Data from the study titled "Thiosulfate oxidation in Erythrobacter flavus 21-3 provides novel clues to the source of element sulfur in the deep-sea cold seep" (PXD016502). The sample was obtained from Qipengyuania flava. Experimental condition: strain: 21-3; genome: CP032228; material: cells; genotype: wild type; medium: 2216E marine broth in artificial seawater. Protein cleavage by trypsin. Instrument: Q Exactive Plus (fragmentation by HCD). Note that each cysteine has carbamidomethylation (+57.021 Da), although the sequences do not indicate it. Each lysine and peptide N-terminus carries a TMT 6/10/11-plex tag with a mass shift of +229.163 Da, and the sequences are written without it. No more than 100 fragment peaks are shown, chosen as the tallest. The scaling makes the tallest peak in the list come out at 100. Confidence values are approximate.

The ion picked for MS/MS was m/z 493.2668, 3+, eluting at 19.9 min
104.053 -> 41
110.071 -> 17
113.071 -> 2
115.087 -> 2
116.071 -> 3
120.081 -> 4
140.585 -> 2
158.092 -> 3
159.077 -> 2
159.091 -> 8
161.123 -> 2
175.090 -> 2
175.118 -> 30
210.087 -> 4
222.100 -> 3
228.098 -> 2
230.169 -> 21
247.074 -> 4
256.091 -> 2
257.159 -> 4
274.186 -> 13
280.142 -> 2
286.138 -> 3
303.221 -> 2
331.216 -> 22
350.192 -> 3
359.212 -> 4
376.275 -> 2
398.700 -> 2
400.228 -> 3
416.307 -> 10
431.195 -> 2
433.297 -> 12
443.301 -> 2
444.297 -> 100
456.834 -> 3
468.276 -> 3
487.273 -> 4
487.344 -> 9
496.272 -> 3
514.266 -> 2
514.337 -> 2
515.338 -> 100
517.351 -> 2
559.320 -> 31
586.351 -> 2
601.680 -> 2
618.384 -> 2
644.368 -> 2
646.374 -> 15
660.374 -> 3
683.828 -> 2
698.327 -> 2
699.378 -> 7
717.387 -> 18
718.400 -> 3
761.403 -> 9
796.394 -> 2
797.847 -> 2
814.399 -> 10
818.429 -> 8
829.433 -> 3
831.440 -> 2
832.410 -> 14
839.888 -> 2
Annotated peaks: 175.118 y1 +R | 274.186 y2 +V | 559.320 y5 +DGL | 660.374 y6 +T | 717.387 y7 +G | 832.410 y8 +D | 331.216 b1 +T | 444.297 b2 +I | 515.338 b3 +A | 646.374 b4 +M | 761.403 b5 +D | 818.429 b6 +G | 158.092 y1-NH3 | 257.159 y2-NH3 | 699.378 y7-H2O | 350.192 y7-H2O^2 | 814.399 y8-H2O | 303.221 a1 | 416.307 a2 | 487.344 a3 | 618.384 a4 | 159.077 int GT | 247.074 int MD | 286.138 int DGL | 431.195 int IAMD | 104.053 immonium M | 230.169 tag ion
Interpretation: TIAMDGTDGLVR
Estimated confidence: almost certain
Modified residues: only the fixed ones; Molecular formula: C59[13C]4H109N16[15N]O21S; Theoretical neutral mass: 1476.7809 Da; Mass error: -1.6 ppm; Bond coverage: 9 of 11; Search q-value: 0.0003; From protein: ATP synthase subunit beta (atpD, A0A3T1CKB5); Protein's organism: Qipengyuania flava; Observed mass: 1476.779 Da; Order taken from the database: D8-L10